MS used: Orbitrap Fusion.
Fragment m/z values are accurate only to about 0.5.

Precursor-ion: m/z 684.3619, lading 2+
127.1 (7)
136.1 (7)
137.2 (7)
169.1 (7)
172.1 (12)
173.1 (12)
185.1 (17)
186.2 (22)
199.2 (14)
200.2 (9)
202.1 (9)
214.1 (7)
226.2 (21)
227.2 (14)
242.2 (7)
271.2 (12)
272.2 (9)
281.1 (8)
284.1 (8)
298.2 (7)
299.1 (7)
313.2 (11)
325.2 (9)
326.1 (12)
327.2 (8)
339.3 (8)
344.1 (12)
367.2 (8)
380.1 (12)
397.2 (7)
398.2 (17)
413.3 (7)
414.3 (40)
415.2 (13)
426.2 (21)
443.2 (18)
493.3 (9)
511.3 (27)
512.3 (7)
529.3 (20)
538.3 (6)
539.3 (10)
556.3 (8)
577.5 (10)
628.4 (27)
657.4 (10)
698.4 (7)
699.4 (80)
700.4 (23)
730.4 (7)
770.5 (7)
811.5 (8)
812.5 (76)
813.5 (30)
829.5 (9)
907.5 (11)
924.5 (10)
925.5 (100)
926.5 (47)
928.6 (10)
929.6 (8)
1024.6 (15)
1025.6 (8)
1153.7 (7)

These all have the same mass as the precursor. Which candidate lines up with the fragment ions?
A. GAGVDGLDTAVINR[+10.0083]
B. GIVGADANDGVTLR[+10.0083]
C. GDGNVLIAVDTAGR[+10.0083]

C fits best. Counting the matched b and y ions gives 4 for A, 6 for B and 15 for C.

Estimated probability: 0.99
Peak identities: 925.5 [y9] | 699.4 [y7] | 812.5 [y8] | 926.5 [y9+i] | 414.3 [y4] | 813.5 [y8+i] | 511.3 [y5-H2O] | 628.4 [y6] | 700.4 [y7+i] | 426.2 [b5-NH3] | 529.3 [y5] | 443.2 [b5] | 185.1 [y1] | 1024.6 [y10] | 173.1 [b2] | 326.1 [b4-H2O] | 344.1 [b4] | 313.2 [y3] | 539.3 [b6-NH3] | 202.1 [a3] | 556.3 [b6] | 1025.6 [y10+i] | 811.5 [a9] | 242.2 [y2] | 397.2 [y4-NH3] | 538.3 [b6-H2O]